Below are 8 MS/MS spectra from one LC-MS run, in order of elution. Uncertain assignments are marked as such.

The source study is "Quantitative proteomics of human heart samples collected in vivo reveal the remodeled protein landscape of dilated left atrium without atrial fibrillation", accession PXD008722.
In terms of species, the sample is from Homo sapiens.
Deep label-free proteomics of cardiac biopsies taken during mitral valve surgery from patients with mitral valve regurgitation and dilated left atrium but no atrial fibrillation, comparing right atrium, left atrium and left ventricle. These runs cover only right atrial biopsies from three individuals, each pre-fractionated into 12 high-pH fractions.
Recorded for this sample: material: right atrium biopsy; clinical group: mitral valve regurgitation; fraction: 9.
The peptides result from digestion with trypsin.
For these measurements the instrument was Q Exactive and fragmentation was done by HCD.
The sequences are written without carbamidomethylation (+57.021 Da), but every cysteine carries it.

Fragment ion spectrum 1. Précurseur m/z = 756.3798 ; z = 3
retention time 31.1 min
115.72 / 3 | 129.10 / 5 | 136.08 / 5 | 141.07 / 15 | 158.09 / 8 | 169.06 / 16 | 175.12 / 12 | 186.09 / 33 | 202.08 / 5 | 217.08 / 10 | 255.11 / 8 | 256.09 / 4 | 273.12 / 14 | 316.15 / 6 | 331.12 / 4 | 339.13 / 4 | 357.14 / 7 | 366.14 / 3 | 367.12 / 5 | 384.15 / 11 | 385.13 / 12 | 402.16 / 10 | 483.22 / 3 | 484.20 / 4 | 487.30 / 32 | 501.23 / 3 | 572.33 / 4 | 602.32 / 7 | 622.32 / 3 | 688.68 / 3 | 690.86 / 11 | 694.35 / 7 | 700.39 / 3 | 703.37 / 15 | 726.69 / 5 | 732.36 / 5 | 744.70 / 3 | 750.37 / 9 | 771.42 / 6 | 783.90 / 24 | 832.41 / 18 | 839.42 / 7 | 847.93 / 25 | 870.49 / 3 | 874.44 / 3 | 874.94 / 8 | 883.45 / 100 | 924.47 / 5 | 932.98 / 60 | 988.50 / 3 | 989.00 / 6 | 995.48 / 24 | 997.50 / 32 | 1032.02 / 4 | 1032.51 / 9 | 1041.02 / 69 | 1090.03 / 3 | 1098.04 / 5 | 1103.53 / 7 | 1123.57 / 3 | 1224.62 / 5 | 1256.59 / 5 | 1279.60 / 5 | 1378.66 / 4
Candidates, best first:
1. ANSEVAQWRTKYETDAIQR via the M+1 peak 0.99
Order not fixed by the main ion series: A16-Q18
Assigned peaks:
* 175.12 = y1
* 487.30 = y4
* 602.32 = y5
* 703.37 = y6
* 832.41 = y7
* 995.48 = y8
* 1123.57 = y9
* 1224.62 = y10
* 690.86 = y11++
* 783.90 = y12++
* 847.93 = y13++
* 883.45 = y14++
* 932.98 = y15++
* 997.50 = y16++
* 1041.02 = y17++
* 694.35 = y17+++
* 1098.04 = y18++
* 732.36 = y18+++
* 186.09 = b2
* 273.12 = b3
* 402.16 = b4
* 501.23 = b5
* 839.42 = y13-NH3++
* 874.44 = y14-H2O++
* 874.94 = y14-NH3++
* 924.47 = y15-NH3++
* 988.50 = y16-H2O++
* 989.00 = y16-NH3++
* 1032.02 = y17-H2O++
* 1032.51 = y17-NH3++
* 169.06 = b2-NH3
* 255.11 = b3-H2O
* 256.09 = b3-NH3
* 384.15 = b4-H2O
* 385.13 = b4-NH3
* 483.22 = b5-H2O
* 484.20 = b5-NH3
* 158.09 = a2
* 750.37 = precursor-NH3+++
* 202.08 = internal NS
* 217.08 = internal SE
* 316.15 = internal SEV
* 331.12 = internal NSE
* 572.33 = internal WRTK
* 136.08 = imm(Y)

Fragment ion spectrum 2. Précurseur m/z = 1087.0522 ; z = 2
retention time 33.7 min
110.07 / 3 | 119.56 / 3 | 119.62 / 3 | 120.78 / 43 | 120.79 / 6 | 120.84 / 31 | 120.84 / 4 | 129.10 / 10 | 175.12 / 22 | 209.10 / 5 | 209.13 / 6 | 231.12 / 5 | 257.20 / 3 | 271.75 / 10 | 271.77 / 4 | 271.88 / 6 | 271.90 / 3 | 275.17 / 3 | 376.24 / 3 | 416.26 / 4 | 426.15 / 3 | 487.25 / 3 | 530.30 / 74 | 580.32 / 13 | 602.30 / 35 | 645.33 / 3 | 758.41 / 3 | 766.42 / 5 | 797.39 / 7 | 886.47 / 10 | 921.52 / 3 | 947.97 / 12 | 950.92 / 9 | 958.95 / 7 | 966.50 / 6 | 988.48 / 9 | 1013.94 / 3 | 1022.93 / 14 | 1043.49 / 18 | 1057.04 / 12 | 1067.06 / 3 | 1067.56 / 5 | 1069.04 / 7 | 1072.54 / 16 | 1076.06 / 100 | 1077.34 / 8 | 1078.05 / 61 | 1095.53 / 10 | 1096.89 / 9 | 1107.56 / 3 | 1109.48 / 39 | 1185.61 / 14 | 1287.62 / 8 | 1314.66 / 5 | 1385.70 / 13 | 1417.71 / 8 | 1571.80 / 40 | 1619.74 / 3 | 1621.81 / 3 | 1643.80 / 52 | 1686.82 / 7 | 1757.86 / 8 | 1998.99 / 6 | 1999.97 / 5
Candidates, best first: no confident match

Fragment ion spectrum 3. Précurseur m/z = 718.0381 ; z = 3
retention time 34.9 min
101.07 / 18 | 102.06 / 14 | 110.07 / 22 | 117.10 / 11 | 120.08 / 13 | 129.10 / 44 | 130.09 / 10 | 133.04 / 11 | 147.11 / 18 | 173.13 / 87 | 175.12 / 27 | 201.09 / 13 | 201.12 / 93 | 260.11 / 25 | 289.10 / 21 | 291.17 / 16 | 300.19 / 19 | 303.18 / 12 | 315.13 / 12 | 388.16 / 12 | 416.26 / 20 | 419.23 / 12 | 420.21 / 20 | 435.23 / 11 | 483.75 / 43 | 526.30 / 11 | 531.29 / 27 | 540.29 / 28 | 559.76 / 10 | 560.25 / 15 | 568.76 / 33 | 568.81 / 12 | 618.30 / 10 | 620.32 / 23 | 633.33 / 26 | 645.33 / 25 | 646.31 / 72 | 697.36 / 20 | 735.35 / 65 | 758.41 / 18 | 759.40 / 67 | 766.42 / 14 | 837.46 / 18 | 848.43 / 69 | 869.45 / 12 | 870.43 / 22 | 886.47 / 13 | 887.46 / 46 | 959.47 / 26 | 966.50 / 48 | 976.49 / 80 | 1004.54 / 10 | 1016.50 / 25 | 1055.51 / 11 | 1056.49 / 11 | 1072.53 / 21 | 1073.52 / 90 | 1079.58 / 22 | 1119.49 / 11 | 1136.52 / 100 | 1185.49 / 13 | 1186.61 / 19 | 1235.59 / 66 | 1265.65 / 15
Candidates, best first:
1. KKHADSVAELGEQIDS[Formyl]LQR 0.90
Precursor mass error: +0.2 ppm
Order not fixed by the main ion series: H3-V7
Assigned peaks:
* 175.12 = y1
* 303.18 = y2
* 416.26 = y3
* 531.29 = y4
* 646.31 = y5
* 759.40 = y6
* 887.46 = y7
* 1016.50 = y8
* 1073.52 = y9
* 1186.61 = y10
* 129.10 = b2++
* 766.42 = b7
* 837.46 = b8
* 419.23 = b8++
* 966.50 = b9
* 483.75 = b9++
* 1079.58 = b10
* 540.29 = b10++
* 568.81 = b11++
* 1265.65 = b12
* 633.33 = b12++
* 697.36 = b13++
* 869.45 = y7-H2O
* 870.43 = y7-NH3
* 435.23 = y7-H2O++
* 1055.51 = y9-H2O
* 1056.49 = y9-NH3
* 201.09 = internal AE
* 315.13 = internal GEQ
* 101.07 = imm(Q)
* 102.06 = imm(E)
* 110.07 = imm(H)

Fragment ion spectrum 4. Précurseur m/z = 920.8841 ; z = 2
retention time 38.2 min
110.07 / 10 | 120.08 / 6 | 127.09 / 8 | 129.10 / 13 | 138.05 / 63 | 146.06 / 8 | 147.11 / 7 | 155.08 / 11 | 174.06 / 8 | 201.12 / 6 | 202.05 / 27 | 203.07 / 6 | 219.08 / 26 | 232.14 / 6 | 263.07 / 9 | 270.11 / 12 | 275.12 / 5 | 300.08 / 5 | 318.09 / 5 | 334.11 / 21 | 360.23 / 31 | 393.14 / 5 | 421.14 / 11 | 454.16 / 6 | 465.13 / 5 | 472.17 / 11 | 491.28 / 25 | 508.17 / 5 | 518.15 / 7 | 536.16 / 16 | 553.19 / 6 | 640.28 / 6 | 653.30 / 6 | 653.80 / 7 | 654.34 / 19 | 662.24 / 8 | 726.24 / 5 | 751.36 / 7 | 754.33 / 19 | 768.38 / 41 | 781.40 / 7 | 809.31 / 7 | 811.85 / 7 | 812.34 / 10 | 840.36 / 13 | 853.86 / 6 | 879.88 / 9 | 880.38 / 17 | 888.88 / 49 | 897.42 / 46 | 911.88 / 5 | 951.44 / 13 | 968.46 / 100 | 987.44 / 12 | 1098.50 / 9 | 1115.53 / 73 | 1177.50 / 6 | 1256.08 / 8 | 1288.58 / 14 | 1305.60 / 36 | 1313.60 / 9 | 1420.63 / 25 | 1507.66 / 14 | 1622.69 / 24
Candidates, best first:
1. AM[Oxidation]DSDW[Trp->Kynurenin]FAENYMGRK 0.90
Precursor mass error: -1.1 ppm
Order not fixed by the main ion series: A1-M2, G13-R14
Assigned peaks:
* 147.11 = y1
* 360.23 = y3
* 491.28 = y4
* 654.34 = y5
* 768.38 = y6
* 897.42 = y7
* 968.46 = y8
* 1115.53 = y9
* 1305.60 = y10
* 653.30 = y10++
* 1420.63 = y11
* 1507.66 = y12
* 754.33 = y12++
* 1622.69 = y13
* 811.85 = y13++
* 219.08 = b2
* 334.11 = b3
* 421.14 = b4
* 536.16 = b5
* 726.24 = b6
* 129.10 = y1-H2O
* 951.44 = y8-NH3
* 1098.50 = y9-NH3
* 1288.58 = y10-NH3
* 155.08 = b2-CH4SO
* 270.11 = b3-CH4SO
* 472.17 = b5-CH4SO
* 518.15 = b5-H2O
* 662.24 = b6-CH4SO
* 809.31 = b7-CH4SO
* 888.88 = precursor-CH4SO++
* 911.88 = precursor-H2O++
* 203.07 = internal DS
* 263.07 = internal M[Oxidation]D
* 300.08 = internal DSD-H2O
* 318.09 = internal DSD
* 393.14 = internal SDW[Trp->Kynurenin]
* 465.13 = internal M[Oxidation]DSD
* 508.17 = internal DSDW[Trp->Kynurenin]
* 120.08 = imm(F)
* 653.80 = y10++ iso1
* 812.34 = y13++ iso1

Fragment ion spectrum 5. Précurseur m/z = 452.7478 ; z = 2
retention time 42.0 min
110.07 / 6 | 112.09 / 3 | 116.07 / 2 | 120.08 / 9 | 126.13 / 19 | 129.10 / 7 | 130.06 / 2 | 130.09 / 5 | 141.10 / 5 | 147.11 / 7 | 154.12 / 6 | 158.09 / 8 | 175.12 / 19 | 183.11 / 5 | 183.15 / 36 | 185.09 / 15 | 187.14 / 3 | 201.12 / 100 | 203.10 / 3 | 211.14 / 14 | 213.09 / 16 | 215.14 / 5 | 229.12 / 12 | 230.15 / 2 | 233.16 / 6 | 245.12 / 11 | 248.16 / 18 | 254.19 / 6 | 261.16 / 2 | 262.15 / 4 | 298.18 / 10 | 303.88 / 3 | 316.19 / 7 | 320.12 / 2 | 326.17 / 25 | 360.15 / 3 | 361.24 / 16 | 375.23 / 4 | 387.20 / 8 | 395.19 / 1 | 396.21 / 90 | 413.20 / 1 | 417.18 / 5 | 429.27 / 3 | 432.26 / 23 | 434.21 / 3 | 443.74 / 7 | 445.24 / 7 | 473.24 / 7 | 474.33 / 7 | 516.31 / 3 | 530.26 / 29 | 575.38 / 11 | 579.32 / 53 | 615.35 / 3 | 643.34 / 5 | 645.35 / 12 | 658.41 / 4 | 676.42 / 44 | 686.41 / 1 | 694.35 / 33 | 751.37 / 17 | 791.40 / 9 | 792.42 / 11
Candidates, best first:
1. LPW[Dioxidation]TLSR 0.60
2. LW[Dioxidation]PTLSR 0.15
These differ by one swap of neighbours.
Assigned peaks (best match):
* 175.12 = y1
* 262.15 = y2
* 375.23 = y3
* 694.35 = y5
* 791.40 = y6
* 396.21 = y6++
* 211.14 = b2
* 530.26 = b4
* 643.34 = b5
* 158.09 = y1-NH3
* 245.12 = y2-NH3
* 387.20 = y6-H2O++
* 183.15 = a2
* 615.35 = a5
* 443.74 = precursor-H2O++
* 417.18 = internal PW[Dioxidation]T
* 112.09 = imm(R-NH3)

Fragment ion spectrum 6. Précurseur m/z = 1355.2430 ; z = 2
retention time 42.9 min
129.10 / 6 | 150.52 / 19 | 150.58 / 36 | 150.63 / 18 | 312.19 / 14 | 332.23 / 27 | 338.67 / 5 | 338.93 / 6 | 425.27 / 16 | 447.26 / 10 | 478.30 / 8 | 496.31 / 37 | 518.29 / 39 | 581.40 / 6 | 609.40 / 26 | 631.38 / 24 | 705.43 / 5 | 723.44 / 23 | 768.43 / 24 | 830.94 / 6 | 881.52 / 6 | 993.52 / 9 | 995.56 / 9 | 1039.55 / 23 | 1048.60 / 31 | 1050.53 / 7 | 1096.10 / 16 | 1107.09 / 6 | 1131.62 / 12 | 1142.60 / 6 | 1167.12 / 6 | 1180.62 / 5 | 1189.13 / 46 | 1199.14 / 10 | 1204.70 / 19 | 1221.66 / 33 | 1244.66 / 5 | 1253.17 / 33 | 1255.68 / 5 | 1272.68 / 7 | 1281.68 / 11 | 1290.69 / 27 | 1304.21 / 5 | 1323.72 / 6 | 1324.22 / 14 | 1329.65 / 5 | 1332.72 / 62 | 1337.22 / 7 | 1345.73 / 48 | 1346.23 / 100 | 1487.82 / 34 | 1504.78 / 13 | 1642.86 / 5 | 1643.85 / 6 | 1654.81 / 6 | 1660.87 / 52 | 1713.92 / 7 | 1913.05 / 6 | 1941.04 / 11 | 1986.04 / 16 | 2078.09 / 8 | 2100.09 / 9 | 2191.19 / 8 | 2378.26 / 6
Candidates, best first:
1. TPILAINPIDRPGEPENLHIADKGK via the M+1 peak 0.99
Order not fixed by the main ion series: P8-D10, P12-E14, P15-E16
Assigned peaks:
* 332.23 = y3
* 447.26 = y4
* 518.29 = y5
* 631.38 = y6
* 768.43 = y7
* 881.52 = y8
* 995.56 = y9
* 1221.66 = y11
* 1504.78 = y14
* 1660.87 = y15
* 830.94 = y15++
* 1986.04 = y18
* 993.52 = y18++
* 2100.09 = y19
* 1107.09 = y20++
* 1142.60 = y21++
* 1199.14 = y22++
* 1255.68 = y23++
* 1304.21 = y24++
* 312.19 = b3
* 425.27 = b4
* 496.31 = b5
* 609.40 = b6
* 723.44 = b7
* 1048.60 = b10
* 1204.70 = b11
* 1487.82 = b14
* 1713.92 = b16
* 1941.04 = b18
* 2078.09 = b19
* 1039.55 = b19++
* 2191.19 = b20
* 1096.10 = b20++
* 1131.62 = b21++
* 1189.13 = b22++
* 1253.17 = b23++
* 1281.68 = b24++
* 129.10 = y1-H2O
* 1642.86 = y15-H2O
* 1643.85 = y15-NH3
* 478.30 = b5-H2O
* 705.43 = b7-H2O
* 1180.62 = b22-NH3++
* 1244.66 = b23-NH3++
* 1272.68 = b24-H2O++
* 581.40 = a6
* 1913.05 = a18
* 1345.73 = precursor-H2O++
* 1346.23 = precursor-NH3++

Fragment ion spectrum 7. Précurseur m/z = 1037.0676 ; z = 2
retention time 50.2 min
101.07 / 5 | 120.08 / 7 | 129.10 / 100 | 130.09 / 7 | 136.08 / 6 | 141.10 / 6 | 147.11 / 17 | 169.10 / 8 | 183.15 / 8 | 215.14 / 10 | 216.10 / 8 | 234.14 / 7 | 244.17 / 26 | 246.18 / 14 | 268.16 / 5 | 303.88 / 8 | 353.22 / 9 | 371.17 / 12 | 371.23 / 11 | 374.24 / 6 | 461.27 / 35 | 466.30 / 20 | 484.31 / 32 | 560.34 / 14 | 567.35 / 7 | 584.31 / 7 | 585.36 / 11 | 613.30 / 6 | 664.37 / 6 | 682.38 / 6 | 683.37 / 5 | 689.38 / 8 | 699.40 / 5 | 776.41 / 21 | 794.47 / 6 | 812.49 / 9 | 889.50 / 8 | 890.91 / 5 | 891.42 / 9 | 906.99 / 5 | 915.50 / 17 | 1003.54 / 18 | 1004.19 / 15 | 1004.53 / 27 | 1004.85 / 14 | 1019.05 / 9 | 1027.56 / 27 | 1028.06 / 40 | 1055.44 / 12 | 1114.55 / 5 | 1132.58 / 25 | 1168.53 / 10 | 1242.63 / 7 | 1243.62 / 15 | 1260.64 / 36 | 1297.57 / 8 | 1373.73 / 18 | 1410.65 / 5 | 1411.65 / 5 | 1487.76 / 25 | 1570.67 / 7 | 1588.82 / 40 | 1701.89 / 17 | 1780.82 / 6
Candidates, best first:
1. ELKLTNLQENLSEVSQVK via the M+1 peak 0.99
Order not fixed by the main ion series: E1-L2
Assigned peaks:
* 147.11 = y1
* 246.18 = y2
* 374.24 = y3
* 461.27 = y4
* 560.34 = y5
* 689.38 = y6
* 776.41 = y7
* 889.50 = y8
* 1003.54 = y9
* 1132.58 = y10
* 1260.64 = y11
* 1373.73 = y12
* 1487.76 = y13
* 1588.82 = y14
* 1701.89 = y15
* 915.50 = y16++
* 371.23 = b3
* 484.31 = b4
* 585.36 = b5
* 699.40 = b6
* 812.49 = b7
* 129.10 = y1-H2O
* 130.09 = y1-NH3
* 1242.63 = y11-H2O
* 1243.62 = y11-NH3
* 906.99 = y16-NH3++
* 353.22 = b3-H2O
* 466.30 = b4-H2O
* 567.35 = b5-H2O
* 682.38 = b6-NH3
* 794.47 = b7-H2O
* 683.37 = b12-H2O++
* 215.14 = a2
* 1027.56 = precursor-H2O++
* 1028.06 = precursor-NH3++
* 216.10 = internal TN
* 101.07 = imm(Q)

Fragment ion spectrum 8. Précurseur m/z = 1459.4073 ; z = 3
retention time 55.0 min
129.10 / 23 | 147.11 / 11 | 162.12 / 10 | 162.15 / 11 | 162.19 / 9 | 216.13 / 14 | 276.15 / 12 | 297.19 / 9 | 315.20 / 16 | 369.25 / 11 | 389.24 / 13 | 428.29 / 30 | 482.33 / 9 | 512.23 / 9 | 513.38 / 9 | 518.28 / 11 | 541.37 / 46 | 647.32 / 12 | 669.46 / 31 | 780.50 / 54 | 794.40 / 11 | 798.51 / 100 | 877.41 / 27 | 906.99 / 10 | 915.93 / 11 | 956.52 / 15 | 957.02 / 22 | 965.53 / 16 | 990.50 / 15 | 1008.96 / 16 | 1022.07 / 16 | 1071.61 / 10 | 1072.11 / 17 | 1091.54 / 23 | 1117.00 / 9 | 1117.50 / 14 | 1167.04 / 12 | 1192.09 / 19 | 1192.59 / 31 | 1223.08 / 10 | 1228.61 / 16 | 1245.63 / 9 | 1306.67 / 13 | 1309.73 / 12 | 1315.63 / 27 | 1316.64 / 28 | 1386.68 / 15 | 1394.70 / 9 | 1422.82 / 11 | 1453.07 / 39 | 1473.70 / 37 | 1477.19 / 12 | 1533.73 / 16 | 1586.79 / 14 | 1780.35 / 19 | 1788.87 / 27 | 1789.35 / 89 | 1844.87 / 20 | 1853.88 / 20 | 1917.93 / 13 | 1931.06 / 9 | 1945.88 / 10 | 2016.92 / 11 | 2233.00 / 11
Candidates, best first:
1. SKVILKEPGLEDLGTYSVIVTDADEDISASHTLTEEELEK via the M+2 peak 0.99
Order not fixed by the main ion series: S1-K2, P8-D12, G14-V18, T21-D22, E25-D26, T34-E35
Assigned peaks:
* 147.11 = y1
* 276.15 = y2
* 389.24 = y3
* 518.28 = y4
* 647.32 = y5
* 877.41 = y7
* 990.50 = y8
* 1091.54 = y9
* 1228.61 = y10
* 1315.63 = y11
* 1386.68 = y12
* 1473.70 = y13
* 1586.79 = y14
* 915.93 = y16++
* 1945.88 = y17
* 2016.92 = y18
* 1008.96 = y18++
* 2233.00 = y20
* 1117.00 = y20++
* 1223.08 = y22++
* 216.13 = b2
* 315.20 = b3
* 428.29 = b4
* 541.37 = b5
* 669.46 = b6
* 798.51 = b7
* 1309.73 = b12
* 1422.82 = b13
* 965.53 = b18++
* 1022.07 = b19++
* 1071.61 = b20++
* 1394.70 = b26++
* 129.10 = y1-H2O
* 1780.35 = y33-NH3++
* 1844.87 = y34-NH3++
* 297.19 = b3-H2O
* 780.50 = b7-H2O
* 906.99 = b17-H2O++
* 956.52 = b18-H2O++
* 957.02 = b18-NH3++
* 513.38 = a5
* 1453.07 = precursor-NH3+++
* 512.23 = internal PGLED
* 1072.11 = b20++ iso1
* 1117.50 = y20++ iso1
* 1316.64 = y11 iso1